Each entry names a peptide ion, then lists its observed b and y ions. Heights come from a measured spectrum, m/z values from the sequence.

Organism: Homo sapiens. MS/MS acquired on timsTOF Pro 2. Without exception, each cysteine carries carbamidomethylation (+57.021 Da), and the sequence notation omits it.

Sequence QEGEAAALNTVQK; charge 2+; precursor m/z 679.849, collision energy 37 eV
258.108 (0.46) b2, 315.130 (0.58) b3, 444.173 (0.82) b4, 589.330 (0.43) y5, 657.284 (0.46) b7,
702.414 (0.64) y6, 773.452 (0.60) y7, 844.489 (0.40) y8, 884.411 (1.00) b9, 915.526 (0.59) y9,
1044.568 (0.36) y10, 1101.590 (0.38) y11

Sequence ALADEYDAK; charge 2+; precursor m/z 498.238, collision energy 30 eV
256.166 (0.28) b3, 333.177 (0.19) y3, 371.193 (0.31) b4, 496.240 (0.25) y4, 625.283 (0.26) y5,
740.310 (0.63) y6, 811.347 (1.00) y7, 924.431 (0.13) y8

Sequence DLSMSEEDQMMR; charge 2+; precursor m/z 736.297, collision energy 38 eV
229.118 (0.64) b2, 316.150 (1.00) b3, 534.223 (0.45) b5, 663.265 (0.71) b6, 680.285 (0.74) y5,
792.308 (0.73) b7, 809.328 (0.45) y6, 907.335 (0.47) b8, 938.371 (0.11) y7, 1025.403 (0.79) y8,
1156.443 (0.66) y9, 1166.434 (0.39) b10, 1243.475 (0.36) y10

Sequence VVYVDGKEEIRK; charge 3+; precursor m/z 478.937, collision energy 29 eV
362.207 (0.25) b3, 401.743 (0.39) y6++, 416.298 (0.27) y3, 430.253 (0.30) y7++, 487.767 (0.29) y8++,
537.301 (0.35) y9++, 545.341 (0.24) y4, 618.833 (1.00) y10++, 668.367 (0.19) y11++, 674.383 (0.22) y5,
802.478 (0.23) y6, 859.500 (0.21) y7, 974.527 (0.23) y8, 1073.595 (0.22) y9, 1236.658 (0.16) y10

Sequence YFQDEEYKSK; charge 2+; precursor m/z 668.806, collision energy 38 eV
234.145 (0.38) y2, 311.139 (0.35) b2, 362.240 (0.55) y3, 439.198 (0.18) b3, 525.303 (0.67) y4,
554.225 (0.25) b4, 654.346 (0.57) y5, 683.267 (0.15) b5, 783.388 (0.59) y6, 812.310 (0.50) b6,
898.415 (0.95) y7, 975.373 (0.26) b7, 1026.474 (1.00) y8, 1173.542 (0.14) y9

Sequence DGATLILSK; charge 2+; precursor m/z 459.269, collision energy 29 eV
347.229 (0.36) y3, 458.225 (0.74) b5, 460.313 (1.00) y4, 573.397 (0.75) y5, 674.445 (0.40) y6,
745.482 (0.51) y7, 771.425 (0.51) b8, 802.503 (0.31) y8

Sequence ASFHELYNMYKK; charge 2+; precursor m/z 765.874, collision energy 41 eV
438.271 (0.27) y3, 572.246 (0.80) b5, 848.394 (0.28) b7, 959.502 (0.84) y7, 962.437 (1.00) b8

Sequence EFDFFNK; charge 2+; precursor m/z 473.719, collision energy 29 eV
261.156 (1.00) y2, 408.224 (0.93) y3, 539.214 (0.79) b4, 555.293 (0.79) y4, 670.320 (0.77) y5,
817.388 (0.22) y6

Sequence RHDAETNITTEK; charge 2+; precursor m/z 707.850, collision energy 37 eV
276.155 (0.40) y2, 409.194 (1.00) b3, 478.251 (0.57) y4, 480.231 (0.30) b4, 591.335 (0.80) y5,
937.449 (0.37) b8, 1006.505 (0.42) y9, 1038.496 (0.52) b9, 1121.532 (0.34) y10, 1258.591 (0.19) y11,
1268.587 (0.30) b11

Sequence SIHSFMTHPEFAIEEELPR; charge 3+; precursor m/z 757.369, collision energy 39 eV
272.172 (0.62) y2, 338.182 (1.00) b3, 385.256 (0.55) y3, 425.214 (0.27) b4, 514.298 (0.11) y4,
519.745 (0.42) b9++, 572.283 (0.53) b5, 584.266 (0.34) b10++, 643.341 (0.23) y5, 665.338 (0.46) y11++,
693.319 (0.48) b12++, 703.323 (0.40) b6, 733.867 (0.39) y12++, 772.384 (0.21) y6, 804.371 (0.36) b7,
849.911 (0.55) y14++, 885.468 (0.37) y7, 923.446 (0.32) y15++, 941.430 (0.61) b8, 956.505 (0.41) y8,
966.962 (0.36) y16++, 1035.491 (0.34) y17++, 1038.483 (0.28) b9, 1103.573 (0.38) y9, 1232.616 (0.06) y10,
1329.668 (0.21) y11, 1466.727 (0.12) y12

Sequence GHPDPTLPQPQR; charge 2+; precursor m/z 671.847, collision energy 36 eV
407.167 (0.75) b4, 504.220 (1.00) b5, 625.342 (0.87) y5, 718.352 (0.95) b7, 738.426 (0.88) y6,
936.526 (0.40) y8, 943.463 (0.81) b9, 1051.553 (0.98) y9, 1148.606 (0.86) y10